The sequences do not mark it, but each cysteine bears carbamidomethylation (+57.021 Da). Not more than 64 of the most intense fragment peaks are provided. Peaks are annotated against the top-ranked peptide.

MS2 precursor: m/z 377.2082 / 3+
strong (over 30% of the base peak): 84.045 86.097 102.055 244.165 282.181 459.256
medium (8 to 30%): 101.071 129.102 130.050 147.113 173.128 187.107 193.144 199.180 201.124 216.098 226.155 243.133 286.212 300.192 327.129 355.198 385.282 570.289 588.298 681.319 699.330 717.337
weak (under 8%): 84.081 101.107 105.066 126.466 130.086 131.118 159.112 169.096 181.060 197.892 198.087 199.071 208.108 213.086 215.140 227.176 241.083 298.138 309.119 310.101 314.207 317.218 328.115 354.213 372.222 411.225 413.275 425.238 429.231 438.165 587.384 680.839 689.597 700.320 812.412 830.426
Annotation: y1 +K = 147.113; y2 +P = 244.165; y3 +Q = 372.222; y4 +S = 459.256; y5 +E = 588.298; y6 +E = 717.337; y7 +I = 830.426; b2 +VS = 187.107; b3 +I = 300.192; b4 +I = 413.275; y1-H2O = 129.102; y1-NH3 = 130.086; y2-H2O = 226.155; y3-H2O = 354.213; y3-NH3 = 355.198; y5-H2O = 570.289; y6-H2O = 699.330; y6-NH3 = 700.320; y7-H2O = 812.412; b2-H2O = 169.096; b3-H2O = 282.181; a2 = 159.112; a4 = 385.282; int SI-CO = 173.128; int SQ-H2O = 198.087; int II-CO = 199.180; int SI = 201.124; int IE-CO = 215.140; int SQ = 216.098; int II = 227.176; int IE = 243.133; int SII = 314.207; imm E-H2O = 84.045; imm K-NH3 = 84.081; imm L/I = 86.097; imm Q = 101.071; imm K = 101.107; imm E = 102.055
Assignment: VSIIEESQPK
Confidence: 99%
Elemental formula: C49H84N12O18 | Monoisotopic mass: 1128.6027 Da | Mass error: +0.1 ppm | Explained intensity: 85% | Backbone bonds with an ion: 8 of 9 | From protein: Alpha-1,4 glucan phosphorylase (SMACR_09126, A0A8S8ZGG3) | Position in protein: 478-487 | Protein's organism: Sordaria macrospora | Order not shown by the fragments: V1-S2

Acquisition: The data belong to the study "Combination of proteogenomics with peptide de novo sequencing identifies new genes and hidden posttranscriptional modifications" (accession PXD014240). This sample is of Sordaria macrospora origin. Experimental condition: strain: R19027 (wild type); genotype: wild type; genome: PRJNA391581; material: mycelium; time: 7 days; medium: BMM liquid medium; method: trypsin digestion, pH 8. The protein sample was treated with trypsin for digestion.